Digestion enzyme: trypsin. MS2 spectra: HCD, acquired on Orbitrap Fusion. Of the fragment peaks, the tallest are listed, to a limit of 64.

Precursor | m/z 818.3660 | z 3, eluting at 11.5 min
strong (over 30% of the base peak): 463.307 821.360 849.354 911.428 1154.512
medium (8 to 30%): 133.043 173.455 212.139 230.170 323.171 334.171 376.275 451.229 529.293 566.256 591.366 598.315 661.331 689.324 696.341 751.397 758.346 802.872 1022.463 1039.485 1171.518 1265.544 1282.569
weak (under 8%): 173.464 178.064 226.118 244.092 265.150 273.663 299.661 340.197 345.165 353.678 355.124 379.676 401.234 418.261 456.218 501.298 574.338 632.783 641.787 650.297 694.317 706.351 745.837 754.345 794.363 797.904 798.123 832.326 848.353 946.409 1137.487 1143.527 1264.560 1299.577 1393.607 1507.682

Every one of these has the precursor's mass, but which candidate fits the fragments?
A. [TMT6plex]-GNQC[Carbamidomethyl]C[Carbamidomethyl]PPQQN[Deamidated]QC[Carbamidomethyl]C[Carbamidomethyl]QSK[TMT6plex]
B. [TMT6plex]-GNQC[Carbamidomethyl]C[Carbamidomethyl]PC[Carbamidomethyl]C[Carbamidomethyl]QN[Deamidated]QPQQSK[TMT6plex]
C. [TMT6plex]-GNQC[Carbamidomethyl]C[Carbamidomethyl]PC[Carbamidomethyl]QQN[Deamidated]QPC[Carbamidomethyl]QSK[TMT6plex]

[TMT6plex]-GNQC[Carbamidomethyl]C[Carbamidomethyl]PPQQN[Deamidated]QC[Carbamidomethyl]C[Carbamidomethyl]QSK[TMT6plex], labeled A. b and y ions with a match: 20 for A, 11 for B and 12 for C.

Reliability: strong, 95%
Annotated peaks: 133.043 is C(cam) immonium, 226.118 is internal-PQ, 230.170 is intact tag, 244.092 is internal-QN[Deamidated], 323.171 is internal-PPQ, 376.275 is y1, 401.234 is b2, 451.229 is internal-PPQQ, 456.218 is y5^2, 463.307 is y2, 501.298 is a3, 529.293 is b3, 566.256 is internal-PPQQN[Deamidated], 574.338 is y3-17, 591.366 is y3, 632.783 is y8-18^2, 641.787 is y8^2, 661.331 is a4, 689.324 is b4, 694.317 is internal-PPQQN[Deamidated]Q, 745.837 is y10-17^2, 751.397 is y4, 754.345 is y10^2, 794.363 is y11-17^2, 802.872 is y11^2, 821.360 is a5, 832.326 is b5-17, 849.354 is b5, 911.428 is y5, 946.409 is b6, 1022.463 is y6-17, 1039.485 is y6, 1137.487 is y7-17, 1143.527 is a8, 1154.512 is y7, 1171.518 is b8, 1264.560 is y8-18, 1265.544 is y8-17, 1282.569 is y8, 1299.577 is b9, 1393.607 is y9-17, 1507.682 is y10